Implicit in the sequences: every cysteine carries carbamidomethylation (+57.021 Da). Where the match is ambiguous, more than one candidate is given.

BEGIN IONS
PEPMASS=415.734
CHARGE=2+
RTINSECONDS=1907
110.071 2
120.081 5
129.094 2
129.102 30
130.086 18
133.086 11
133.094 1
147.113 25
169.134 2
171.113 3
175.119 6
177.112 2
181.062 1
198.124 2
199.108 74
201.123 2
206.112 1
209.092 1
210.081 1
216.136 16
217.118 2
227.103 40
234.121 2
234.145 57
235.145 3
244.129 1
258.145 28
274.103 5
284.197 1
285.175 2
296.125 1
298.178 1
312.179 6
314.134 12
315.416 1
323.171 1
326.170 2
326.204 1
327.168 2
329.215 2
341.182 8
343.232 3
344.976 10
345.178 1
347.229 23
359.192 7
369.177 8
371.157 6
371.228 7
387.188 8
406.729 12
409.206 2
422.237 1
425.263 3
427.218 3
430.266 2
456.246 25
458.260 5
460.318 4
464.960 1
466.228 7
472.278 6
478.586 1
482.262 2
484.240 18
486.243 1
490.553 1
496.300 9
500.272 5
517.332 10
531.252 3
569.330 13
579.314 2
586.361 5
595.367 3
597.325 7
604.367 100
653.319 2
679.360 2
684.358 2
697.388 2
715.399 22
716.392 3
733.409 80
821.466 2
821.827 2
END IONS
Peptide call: PESGLLSK (prob. 99%)
Elemental formula: C36H63N9O13
Theoretical neutral mass: 829.4545 Da
Intensity explained: 81%
Source protein: Isochorismatase domain-containing protein 1 (ISOC1, Q96CN7)
Residues: 290-297
Observed mass: 829.453 Da
Order taken from the database: none
Fragment matches: 129.102 [y1-H2O], 130.086 [y1-NH3], 147.113 [y1], 171.113 [int GL], 199.108 [a2], 201.123 [int LS], 209.092 [b2-H2O], 216.136 [y2-H2O], 217.118 [y2-NH3], 227.103 [b2], 234.145 [y2], 258.145 [int SGL], 274.103 [int ESG], 284.197 [int GLL], 296.125 [b3-H2O], 314.134 [b3], 329.215 [y3-H2O], 347.229 [y3], 371.157 [b4], 371.228 [int SGLL], 387.188 [int ESGL], 406.729 [precursor-H2O²⁺], 456.246 [a5], 460.318 [y4], 466.228 [b5-H2O], 484.240 [b5], 517.332 [y5], 569.330 [a6], 579.314 [b6-H2O], 586.361 [y6-H2O], 597.325 [b6], 604.367 [y6], 684.358 [b7], 715.399 [y7-H2O], 733.409 [y7]

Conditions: The sample is from Homo sapiens. The fragmentation method was HCD.